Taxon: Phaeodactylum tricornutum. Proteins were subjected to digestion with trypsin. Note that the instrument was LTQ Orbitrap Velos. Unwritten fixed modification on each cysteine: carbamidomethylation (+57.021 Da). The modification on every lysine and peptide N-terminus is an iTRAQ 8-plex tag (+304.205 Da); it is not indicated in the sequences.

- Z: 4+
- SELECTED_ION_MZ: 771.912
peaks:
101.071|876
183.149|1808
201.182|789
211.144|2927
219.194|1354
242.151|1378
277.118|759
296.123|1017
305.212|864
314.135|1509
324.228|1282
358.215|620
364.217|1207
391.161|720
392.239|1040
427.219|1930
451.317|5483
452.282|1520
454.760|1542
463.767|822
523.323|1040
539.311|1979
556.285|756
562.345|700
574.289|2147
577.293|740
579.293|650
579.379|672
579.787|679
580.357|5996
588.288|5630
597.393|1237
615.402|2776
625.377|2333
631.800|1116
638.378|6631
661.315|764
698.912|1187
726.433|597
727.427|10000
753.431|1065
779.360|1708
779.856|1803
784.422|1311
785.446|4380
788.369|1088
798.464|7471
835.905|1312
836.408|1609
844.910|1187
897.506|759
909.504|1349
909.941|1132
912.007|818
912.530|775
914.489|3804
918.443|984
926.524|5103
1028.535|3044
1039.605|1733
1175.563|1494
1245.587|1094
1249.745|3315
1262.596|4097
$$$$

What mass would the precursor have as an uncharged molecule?
3083.619 Da, which is the difference m/z − 1.00728 multiplied by 4.

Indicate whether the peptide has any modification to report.
Affirmative: oxidation on M7.

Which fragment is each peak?
immonium Q: 101.071
int. PL-CO: 183.149
int. PL: 211.144
int. IQ: 242.151
int. FE: 277.118
int. PSE-H2O: 296.123
tag ion: 305.212
int. PSE: 314.135
int. PLI: 324.228
y3++: 364.217
int. FEN: 391.161
b1: 392.239
int. PSEL: 427.219
y1: 451.317
int. PLIQ: 452.282
y5-H2O++: 454.760
y5++: 463.767
int. PLIQA: 523.323
b2: 539.311
y2-H2O: 562.345
int. PSELF: 574.289
y2: 580.357
y8++: 625.377
b3: 638.378
y9++: 698.912
y3: 727.427
b4: 785.446
y4: 798.464
y5-NH3: 909.504
y13++: 912.007
b5: 914.489
y5: 926.524
b6: 1028.535
y6: 1039.605
b7: 1175.563
b8-NH3: 1245.587
y8: 1249.745
b8: 1262.596

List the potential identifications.
  SFVFENM(+15.99)SPSELFPLIQAFEK (secure, 99%)

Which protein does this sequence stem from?
Cyclic nucleotide-binding domain-containing protein (PTTT1_LOCUS46692, A0A8J9SDY8), residues 24 to 44.

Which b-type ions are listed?
b1, b2, b3, b4, b5, b6, b7 and b8.